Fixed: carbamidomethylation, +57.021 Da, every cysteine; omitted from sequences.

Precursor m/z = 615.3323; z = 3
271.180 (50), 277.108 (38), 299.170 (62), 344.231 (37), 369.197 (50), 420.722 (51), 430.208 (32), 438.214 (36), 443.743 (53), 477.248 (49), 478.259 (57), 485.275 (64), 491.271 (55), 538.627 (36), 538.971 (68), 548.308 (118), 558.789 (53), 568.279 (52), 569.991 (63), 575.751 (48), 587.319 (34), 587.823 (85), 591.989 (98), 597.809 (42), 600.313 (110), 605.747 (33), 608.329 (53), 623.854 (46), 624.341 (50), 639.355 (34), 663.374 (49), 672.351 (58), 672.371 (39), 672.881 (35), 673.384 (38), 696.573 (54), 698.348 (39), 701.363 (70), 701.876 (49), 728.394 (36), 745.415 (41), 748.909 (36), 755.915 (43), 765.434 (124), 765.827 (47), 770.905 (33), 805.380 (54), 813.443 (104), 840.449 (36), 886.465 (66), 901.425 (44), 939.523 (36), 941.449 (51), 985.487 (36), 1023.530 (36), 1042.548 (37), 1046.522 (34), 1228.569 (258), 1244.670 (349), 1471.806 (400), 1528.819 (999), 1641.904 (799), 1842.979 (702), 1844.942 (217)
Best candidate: AMIGQVAGGGRTEKPMLK
Assignment confidence: highly likely
Modifications: none
Monoisotopic mass: 1842.9808 Da
Matched intensity: 45%
Bond coverage: 7 of 17
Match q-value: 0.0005
Annotation: 299.170 int(IGQ) | 430.208 int(MIGQ) | 587.319 y11++ | 600.313 b6+ | 663.374 y13-H2O++ | 672.371 y13++ | 728.394 y6-NH3+ | 745.415 y6+ | 755.915 y15-H2O++ | 1244.670 y12+ | 1471.806 y14+ | 1528.819 y15+ | 1641.904 y16+

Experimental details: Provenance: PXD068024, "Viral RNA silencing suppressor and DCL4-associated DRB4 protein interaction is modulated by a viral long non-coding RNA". The sample was taken from Nicotiana benthamiana. The sample: material: leaf; treatment: TurboID-EYFP-p14 (bait); extract: streptavidin enrichment of biotinylated proteins; dose: 200 µM biotin; time: 40 h post-infiltration plus 6 h biotin; method: timsTOF Pro 2, DDA. The protease here was trypsin.